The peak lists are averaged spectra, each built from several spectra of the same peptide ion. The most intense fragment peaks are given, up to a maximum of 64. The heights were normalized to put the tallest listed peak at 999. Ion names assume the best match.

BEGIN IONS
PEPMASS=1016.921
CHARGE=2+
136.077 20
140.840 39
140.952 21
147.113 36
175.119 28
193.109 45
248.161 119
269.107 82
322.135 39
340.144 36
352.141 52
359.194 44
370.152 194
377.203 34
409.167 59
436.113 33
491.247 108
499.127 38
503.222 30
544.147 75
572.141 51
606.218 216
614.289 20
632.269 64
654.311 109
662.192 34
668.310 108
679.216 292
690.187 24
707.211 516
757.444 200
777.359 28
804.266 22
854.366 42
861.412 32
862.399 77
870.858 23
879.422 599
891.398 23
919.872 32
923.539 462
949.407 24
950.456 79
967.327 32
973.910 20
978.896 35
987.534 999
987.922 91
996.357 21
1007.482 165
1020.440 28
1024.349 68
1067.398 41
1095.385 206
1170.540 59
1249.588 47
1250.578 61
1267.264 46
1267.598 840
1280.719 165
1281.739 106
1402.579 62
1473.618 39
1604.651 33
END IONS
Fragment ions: y11 at 1267.598, y7 at 879.422, y9 at 1007.482, y2 at 248.161, y5 at 654.311, y4 at 491.247, y8 at 950.456, y7-NH3 at 862.399, internal PQYNE at 632.269, y11-NH3 at 1250.578, y10 at 1170.540, y11-H2O at 1249.588, y3-H2O at 359.194, internal HMA at 340.144, y1 at 147.113, y3 at 377.203, y7-H2O at 861.412, internal PQYN at 503.222, internal PYGAPQ at 614.289, Y immonium at 136.077
Candidates: {"YC(cam)HMACPYGAPQYNETK": 0.99}
Molecular formula: C88H125N23O27S3; Explained intensity: 35%

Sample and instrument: The biological material was derived from Escherichia coli. Fragmented by HCD.